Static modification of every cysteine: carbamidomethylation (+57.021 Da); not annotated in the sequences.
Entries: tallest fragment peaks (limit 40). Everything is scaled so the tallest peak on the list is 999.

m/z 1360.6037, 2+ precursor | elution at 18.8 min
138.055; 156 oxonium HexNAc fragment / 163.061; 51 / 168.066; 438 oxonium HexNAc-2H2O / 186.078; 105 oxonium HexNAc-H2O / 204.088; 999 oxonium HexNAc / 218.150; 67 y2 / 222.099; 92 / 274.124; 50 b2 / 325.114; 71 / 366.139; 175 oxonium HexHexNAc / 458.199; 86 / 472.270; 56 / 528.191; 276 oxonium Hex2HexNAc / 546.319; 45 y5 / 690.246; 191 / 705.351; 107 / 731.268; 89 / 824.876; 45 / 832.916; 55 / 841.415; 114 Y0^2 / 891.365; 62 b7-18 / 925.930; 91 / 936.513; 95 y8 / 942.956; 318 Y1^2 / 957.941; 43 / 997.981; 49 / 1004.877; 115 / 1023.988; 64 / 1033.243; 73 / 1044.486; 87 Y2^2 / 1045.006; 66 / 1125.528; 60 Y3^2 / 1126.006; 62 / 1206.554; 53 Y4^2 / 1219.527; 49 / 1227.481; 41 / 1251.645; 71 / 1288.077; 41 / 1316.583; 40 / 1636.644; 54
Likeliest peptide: CLQNETYNILSQAK carrying about 1038 Da of N-glycan of unsettled composition, 0.90

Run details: Sample source (organism): Equus caballus. Experimental condition: material: spermatozoa; method: reversed-phase UHPLC, positive ESI, Q-TOF, auto MS/MS, label-free. The digestion used trypsin. Tandem mass spectra were obtained by CID.